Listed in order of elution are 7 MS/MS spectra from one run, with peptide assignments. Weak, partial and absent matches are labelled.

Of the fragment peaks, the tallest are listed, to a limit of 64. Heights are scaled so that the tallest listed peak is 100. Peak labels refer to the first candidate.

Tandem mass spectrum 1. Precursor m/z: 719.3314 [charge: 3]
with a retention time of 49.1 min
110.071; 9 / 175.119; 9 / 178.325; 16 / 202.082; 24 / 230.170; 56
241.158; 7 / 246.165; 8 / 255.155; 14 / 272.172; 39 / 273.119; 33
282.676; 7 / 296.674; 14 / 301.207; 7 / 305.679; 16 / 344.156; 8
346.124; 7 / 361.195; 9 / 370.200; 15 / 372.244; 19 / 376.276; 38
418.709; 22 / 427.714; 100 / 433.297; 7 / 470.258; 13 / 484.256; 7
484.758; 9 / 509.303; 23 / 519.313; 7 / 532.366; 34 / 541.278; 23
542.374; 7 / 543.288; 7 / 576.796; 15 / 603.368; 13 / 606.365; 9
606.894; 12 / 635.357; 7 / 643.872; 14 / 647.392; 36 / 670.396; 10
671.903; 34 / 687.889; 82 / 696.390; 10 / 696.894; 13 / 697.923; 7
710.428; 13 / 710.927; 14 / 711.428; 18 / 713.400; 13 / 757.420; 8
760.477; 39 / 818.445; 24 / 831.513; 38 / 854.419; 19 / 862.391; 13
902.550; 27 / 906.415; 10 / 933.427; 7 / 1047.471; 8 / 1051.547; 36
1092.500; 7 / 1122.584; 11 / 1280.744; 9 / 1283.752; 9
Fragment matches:
ion	m/z
y1	175.119
y2	272.172
b1	301.207
b2	372.244
b3	509.303
b3^2+	255.155
b4^2+	305.679
b5^2+	370.200
b6	854.419
b6^2+	427.714
b7^2+	484.256
b8^2+	541.278
b9^2+	576.796
y5-H3PO4	543.288
y7-H3PO4	757.420
y8-H3PO4	906.415
b4-H2O^2+	296.674
b5-H2O^2+	361.195
b6-H2O^2+	418.709
internal TED	346.124
immonium H	110.071
cleaved tag	230.170
Candidate sequences:
  [+229.1629]-AAHTEDINAC[+45.9877]TLTTS[+79.9663]PR - 0.85
  [+229.1629]-AAHTEDINAC[+45.9877]TLT[+79.9663]TSPR - 0.05
  [+229.1629]-AAHTEDINAC[+45.9877]TLTT[+79.9663]SPR - 0.05
The doubt is over which residue is modified.
Bond coverage: 11 of 16; Precursor neutral mass: 2154.972 Da

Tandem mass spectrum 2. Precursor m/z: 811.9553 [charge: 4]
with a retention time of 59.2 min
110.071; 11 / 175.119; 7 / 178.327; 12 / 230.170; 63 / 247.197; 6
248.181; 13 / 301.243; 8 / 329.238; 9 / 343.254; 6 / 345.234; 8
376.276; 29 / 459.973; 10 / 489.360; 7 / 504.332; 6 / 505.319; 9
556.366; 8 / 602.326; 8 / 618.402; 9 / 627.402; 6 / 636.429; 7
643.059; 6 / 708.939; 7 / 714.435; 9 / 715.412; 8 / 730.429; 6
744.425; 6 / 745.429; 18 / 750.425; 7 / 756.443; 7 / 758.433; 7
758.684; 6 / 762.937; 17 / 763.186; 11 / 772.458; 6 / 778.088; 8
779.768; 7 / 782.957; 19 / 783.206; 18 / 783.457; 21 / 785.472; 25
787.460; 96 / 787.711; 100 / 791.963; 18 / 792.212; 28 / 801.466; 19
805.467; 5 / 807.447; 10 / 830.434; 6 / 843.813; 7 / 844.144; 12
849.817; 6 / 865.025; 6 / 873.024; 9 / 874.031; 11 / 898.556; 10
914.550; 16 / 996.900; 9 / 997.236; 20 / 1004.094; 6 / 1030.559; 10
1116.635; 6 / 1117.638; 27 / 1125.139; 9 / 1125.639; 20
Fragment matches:
ion	m/z
y1	376.276
y2	505.319
y6^3+	459.973
b1	329.238
b3	556.366
b4	627.402
b5	714.435
b6	785.472
b7	898.556
a1	301.243
parent-H3PO4^4+	787.460
parent-H2O^4+	807.447
cleaved tag	230.170
parent-H3PO4^4+ iso1	787.711
Candidate sequences:
  [+229.1629]-VLNASAIPEGQY[+79.9663]IDSK[+229.1629]K[+229.1629]ASEK[+229.1629] - 0.35
  [+229.1629]-VLNASAIPEGQYIDSK[+229.1629]K[+229.1629]AS[+79.9663]EK[+229.1629] - 0.25
  [+229.1629]-VLNASAIPEGQYIDS[+79.9663]K[+229.1629]K[+229.1629]ASEK[+229.1629] - 0.25
The doubt is over which residue is modified.
Precursor neutral mass: 3243.792 Da

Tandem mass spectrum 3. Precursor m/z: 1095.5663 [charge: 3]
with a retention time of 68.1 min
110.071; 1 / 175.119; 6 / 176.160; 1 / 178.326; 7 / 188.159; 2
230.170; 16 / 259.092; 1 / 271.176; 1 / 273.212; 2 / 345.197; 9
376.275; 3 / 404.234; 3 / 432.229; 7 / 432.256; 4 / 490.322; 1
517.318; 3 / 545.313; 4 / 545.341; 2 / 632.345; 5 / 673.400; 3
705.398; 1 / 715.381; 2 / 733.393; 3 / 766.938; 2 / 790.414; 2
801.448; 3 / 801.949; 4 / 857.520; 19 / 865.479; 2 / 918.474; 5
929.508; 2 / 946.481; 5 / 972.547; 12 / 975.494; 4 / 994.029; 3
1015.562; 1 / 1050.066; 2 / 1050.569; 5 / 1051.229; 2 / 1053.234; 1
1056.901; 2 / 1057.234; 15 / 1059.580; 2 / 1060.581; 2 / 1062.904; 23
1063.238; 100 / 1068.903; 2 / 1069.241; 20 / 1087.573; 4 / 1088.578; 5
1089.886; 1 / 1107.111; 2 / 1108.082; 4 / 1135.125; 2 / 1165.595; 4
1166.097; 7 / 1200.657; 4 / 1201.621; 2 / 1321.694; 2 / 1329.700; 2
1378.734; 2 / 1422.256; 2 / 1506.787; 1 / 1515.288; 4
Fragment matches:
ion	m/z
y1	175.119
y4	432.256
y5	545.341
y6	673.400
y8	857.520
y9	972.547
y10	1087.573
y11	1200.657
y12	1329.700
b1	345.197
b2	432.229
b3	545.313
b4	632.345
b5	733.393
b6	790.414
b7	918.474
b8	975.494
b9	1088.578
b11^2+	766.938
y2-NH3	271.176
y17-H3PO4^2+	1050.066
y19-H3PO4^2+	1135.125
b5-H2O	715.381
b12-H3PO4^2+	801.448
b13-H3PO4^2+	865.479
b14-H3PO4^2+	929.508
b15-H3PO4^2+	994.029
b16-H3PO4^2+	1050.569
b17-H3PO4^2+	1108.082
b18-H3PO4^2+	1165.595
b21-H3PO4^2+	1321.694
b25-H3PO4^2+	1506.787
a2	404.234
a3	517.318
a5	705.398
a9	1060.581
parent-H3PO4^3+	1062.904
parent-NH3^3+	1089.886
cleaved tag	230.170
b12-H3PO4^2+ iso1	801.949
b18-H3PO4^2+ iso1	1166.097
Candidate sequences:
  [+229.1629]-DSLSTGQGLSK[+229.1629]S[+79.9663]QQELDDALQIGSLR - 0.75
  [+229.1629]-DSLSTGQGLS[+79.9663]K[+229.1629]SQQELDDALQIGSLR - 0.25
The doubt is over which residue is modified.
Precursor neutral mass: 3283.677 Da

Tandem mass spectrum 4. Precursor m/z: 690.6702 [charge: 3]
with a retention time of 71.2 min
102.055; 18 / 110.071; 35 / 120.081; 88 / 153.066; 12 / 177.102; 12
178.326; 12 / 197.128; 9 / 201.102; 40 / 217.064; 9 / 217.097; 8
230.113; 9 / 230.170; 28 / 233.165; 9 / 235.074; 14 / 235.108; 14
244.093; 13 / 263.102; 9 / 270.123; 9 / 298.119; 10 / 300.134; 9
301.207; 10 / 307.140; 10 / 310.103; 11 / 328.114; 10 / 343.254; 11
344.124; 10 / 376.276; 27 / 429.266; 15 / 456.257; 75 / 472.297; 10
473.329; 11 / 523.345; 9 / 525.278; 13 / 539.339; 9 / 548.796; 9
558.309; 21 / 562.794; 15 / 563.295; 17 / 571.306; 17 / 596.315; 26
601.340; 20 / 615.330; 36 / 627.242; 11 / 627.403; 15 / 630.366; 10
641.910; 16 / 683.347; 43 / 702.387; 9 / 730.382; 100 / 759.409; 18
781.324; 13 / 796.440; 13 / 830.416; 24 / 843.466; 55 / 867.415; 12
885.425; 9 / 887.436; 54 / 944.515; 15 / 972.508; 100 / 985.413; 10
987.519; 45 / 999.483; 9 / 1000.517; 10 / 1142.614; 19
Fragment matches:
ion	m/z
y4	456.257
y7	781.324
y9	985.413
b1	343.254
b2	472.297
b3	601.340
b4	730.382
b5	843.466
b6	972.508
b8	1142.614
y5-H3PO4	525.278
y6-H3PO4	596.315
y7-H3PO4	683.347
y8-H3PO4	830.416
y9-H3PO4	887.436
y10-H3PO4	1000.517
a4	702.387
a6	944.515
internal FS-H2O	217.097
internal FS	235.108
immonium E	102.055
immonium F	120.081
cleaved tag	230.170
Candidate sequences:
  [+229.1629]-LEEELELGFSAS[+79.9663]PPSR - 0.99
Bond coverage: 10 of 15; Precursor neutral mass: 2068.989 Da

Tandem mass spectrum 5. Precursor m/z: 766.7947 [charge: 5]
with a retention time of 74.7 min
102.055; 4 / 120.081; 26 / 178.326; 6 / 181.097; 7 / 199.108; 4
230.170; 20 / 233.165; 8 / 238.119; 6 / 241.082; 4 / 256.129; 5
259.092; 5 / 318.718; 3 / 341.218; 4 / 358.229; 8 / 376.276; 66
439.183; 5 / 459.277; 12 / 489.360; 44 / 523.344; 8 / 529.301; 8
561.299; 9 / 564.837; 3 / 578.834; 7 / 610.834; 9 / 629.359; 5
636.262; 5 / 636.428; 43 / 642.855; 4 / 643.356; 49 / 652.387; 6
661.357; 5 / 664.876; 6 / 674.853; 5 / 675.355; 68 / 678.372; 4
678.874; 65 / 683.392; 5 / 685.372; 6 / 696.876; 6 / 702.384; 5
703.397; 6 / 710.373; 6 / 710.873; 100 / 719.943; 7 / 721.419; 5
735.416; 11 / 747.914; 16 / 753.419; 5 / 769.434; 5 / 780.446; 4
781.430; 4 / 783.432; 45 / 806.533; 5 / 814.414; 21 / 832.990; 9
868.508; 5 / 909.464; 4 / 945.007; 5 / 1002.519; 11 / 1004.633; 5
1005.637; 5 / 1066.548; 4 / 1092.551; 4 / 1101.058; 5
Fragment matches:
ion	m/z
y1	376.276
y2	489.360
y3	636.428
y3^2+	318.718
y5	806.533
y7	1004.633
b1	358.229
b2	459.277
b4	685.372
b5	814.414
b8^2+	683.392
b9^2+	747.914
b10^2+	783.432
b13^2+	945.007
b14^2+	1002.519
b15^2+	1066.548
b16-H3PO4^2+	1101.058
internal PTG-H2O	238.119
internal PTG	256.129
internal PPED	439.183
immonium E	102.055
immonium F	120.081
cleaved tag	230.170
y7 iso1	1005.637
Candidate sequences:
  [+229.1629]-QTPEEPPK[+229.1629]EAPPEDQS[+79.9663]PTAEEPTGIFLK[+229.1629] - 0.95
Bond coverage: 15 of 27; Precursor neutral mass: 3828.937 Da

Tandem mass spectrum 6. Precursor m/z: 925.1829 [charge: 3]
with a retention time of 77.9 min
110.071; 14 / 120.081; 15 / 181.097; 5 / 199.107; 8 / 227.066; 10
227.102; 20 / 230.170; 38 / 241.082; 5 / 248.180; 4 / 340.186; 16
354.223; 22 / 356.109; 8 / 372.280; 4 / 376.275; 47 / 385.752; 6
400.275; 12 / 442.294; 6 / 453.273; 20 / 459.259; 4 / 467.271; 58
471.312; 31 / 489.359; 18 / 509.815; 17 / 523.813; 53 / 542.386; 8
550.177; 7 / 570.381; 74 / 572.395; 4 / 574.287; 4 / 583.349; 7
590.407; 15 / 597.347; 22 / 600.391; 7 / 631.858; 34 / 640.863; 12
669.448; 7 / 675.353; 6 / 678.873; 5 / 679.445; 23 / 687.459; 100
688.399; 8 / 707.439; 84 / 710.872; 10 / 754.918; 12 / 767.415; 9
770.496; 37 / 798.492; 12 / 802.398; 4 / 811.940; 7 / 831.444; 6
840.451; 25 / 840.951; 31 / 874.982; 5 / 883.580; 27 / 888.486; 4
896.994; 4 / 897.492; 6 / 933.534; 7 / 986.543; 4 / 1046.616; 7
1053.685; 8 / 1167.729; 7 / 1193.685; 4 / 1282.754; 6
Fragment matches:
ion	m/z
y1	376.275
y2	489.359
y3	590.407
y4	687.459
b2	400.275
b3	471.312
b4	570.381
b5	707.439
b5^2+	354.223
b7	933.534
b7^2+	467.271
b8	1046.616
b8^2+	523.813
b9	1193.685
b9^2+	597.347
b10^2+	640.863
b12^2+	754.918
b13^2+	811.940
b14^2+	840.451
b15^2+	896.994
y3-H2O	572.395
y4-H2O	669.448
y5-H3PO4	770.496
y5-H3PO4^2+	385.752
y6-H3PO4	883.580
y6-H3PO4^2+	442.294
y8-H3PO4	1053.685
y9-H3PO4	1167.729
y10-H3PO4	1282.754
b10-H2O^2+	631.858
b11-H2O^2+	688.399
b14-H2O^2+	831.444
b15-NH3^2+	888.486
a2	372.280
a4	542.386
a5	679.445
internal PT-H2O	181.097
internal PT	199.107
internal PE	227.102
internal PEL	340.186
internal PELFS	574.287
immonium H	110.071
immonium F	120.081
cleaved tag	230.170
b14^2+ iso1	840.951
b15^2+ iso1	897.492
Candidate sequences:
  [+229.1629]-GIAVHPELFSIDNGLLT[+79.9663]PTLK[+229.1629] - 0.99
Bond coverage: 16 of 20; Precursor neutral mass: 2772.527 Da

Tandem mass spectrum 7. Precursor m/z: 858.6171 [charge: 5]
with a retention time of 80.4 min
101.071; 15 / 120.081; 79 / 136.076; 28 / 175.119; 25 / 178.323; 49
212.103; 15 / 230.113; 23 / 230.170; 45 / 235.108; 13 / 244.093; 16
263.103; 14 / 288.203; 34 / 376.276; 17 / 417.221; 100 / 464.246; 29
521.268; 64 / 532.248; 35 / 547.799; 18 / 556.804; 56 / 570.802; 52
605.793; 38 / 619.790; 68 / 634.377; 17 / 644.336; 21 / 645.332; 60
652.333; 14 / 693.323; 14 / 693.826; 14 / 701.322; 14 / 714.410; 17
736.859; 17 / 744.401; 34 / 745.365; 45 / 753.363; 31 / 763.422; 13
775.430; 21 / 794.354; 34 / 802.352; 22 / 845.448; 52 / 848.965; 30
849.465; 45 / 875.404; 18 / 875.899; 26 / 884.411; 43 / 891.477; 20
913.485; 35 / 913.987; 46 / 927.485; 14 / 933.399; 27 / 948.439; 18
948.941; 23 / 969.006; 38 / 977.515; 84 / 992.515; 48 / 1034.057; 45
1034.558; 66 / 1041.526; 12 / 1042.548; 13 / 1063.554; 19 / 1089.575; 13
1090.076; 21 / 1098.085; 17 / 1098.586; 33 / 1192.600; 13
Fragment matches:
ion	m/z
y1	175.119
y3	417.221
y4	532.248
y5	645.332
y6	744.401
y7	845.448
y8	992.515
y9	1063.554
y10	1192.600
y11^2+	775.430
y12^2+	848.965
y13^2+	913.485
y14^2+	977.515
y15^2+	1034.057
y16^2+	1098.085
b5	714.410
b10^2+	619.790
b11^2+	693.323
b14^2+	875.899
y14-NH3^2+	969.006
y16-NH3^2+	1089.575
b8-H3PO4	927.485
b8-H3PO4^2+	464.246
b9-H3PO4	1041.526
b9-H3PO4^2+	521.268
b10-H3PO4^2+	570.802
b11-H3PO4^2+	644.336
internal QT-H2O	212.103
internal QT	230.113
internal FS	235.108
internal DQ	244.093
internal FD	263.103
internal EFK[+229.1629]	634.377
internal EFK[+229.1629]E	763.422
immonium Q	101.071
immonium F	120.081
cleaved tag	230.170
b11^2+ iso1	693.826
y12^2+ iso1	849.465
y13^2+ iso1	913.987
y15^2+ iso1	1034.558
y16-NH3^2+ iso1	1090.076
y16^2+ iso1	1098.586
Candidate sequences:
  [+229.1629]-RAGAEGSS[+79.9663]NVFSMFDQTQIQEFK[+229.1629]EAFTVIDQNR - 0.50
  [+229.1629]-RAGAEGS[+79.9663]SNVFSMFDQTQIQEFK[+229.1629]EAFTVIDQNR - 0.50
The doubt is over which residue is modified.
Precursor neutral mass: 4288.049 Da

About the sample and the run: Sample organism: Mus musculus. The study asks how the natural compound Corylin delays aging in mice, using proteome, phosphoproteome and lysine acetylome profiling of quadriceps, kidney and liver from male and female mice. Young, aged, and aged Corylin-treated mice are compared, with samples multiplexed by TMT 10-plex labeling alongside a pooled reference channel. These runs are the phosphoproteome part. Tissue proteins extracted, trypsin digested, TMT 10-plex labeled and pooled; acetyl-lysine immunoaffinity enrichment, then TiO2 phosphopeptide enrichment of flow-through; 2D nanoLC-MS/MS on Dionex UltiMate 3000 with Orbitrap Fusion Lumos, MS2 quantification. Enzyme used for proteolysis: trypsin. The measurements were made on Orbitrap Fusion Lumos.